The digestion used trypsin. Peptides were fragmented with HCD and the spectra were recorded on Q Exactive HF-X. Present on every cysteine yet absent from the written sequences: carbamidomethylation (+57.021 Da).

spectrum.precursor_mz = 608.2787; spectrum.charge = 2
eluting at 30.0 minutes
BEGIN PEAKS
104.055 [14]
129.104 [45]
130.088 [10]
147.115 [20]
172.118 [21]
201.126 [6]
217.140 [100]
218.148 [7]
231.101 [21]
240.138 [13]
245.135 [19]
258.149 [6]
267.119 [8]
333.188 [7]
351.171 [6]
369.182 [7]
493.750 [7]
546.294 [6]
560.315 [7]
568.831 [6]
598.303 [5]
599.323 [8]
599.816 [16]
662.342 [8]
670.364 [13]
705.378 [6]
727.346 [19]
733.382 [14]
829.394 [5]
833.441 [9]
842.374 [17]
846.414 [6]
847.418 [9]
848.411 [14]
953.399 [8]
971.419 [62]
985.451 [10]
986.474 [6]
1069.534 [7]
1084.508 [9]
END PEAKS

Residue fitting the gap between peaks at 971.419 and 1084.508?
Peak-to-peak difference 113.089; matches leucine or isoleucine (L/I), residue mass 113.084.

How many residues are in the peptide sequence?
10 residues long.

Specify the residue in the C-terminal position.
D, aspartate.

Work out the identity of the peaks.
[(217.140, "a2"), (971.419, "y8"), (231.101, "y2"), (727.346, "y6"), (245.135, "b2"), (842.374, "y7"), (104.055, "imm(M)"), (985.451, "b8"), (1084.508, "y9"), (598.303, "y5")]

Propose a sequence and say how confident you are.
MIEDERPNPD - secure, 99%

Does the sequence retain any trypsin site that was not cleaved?
No site was missed.

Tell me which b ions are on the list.
b2 and b8.

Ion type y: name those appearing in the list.
y2, y5, y6, y7, y8 and y9.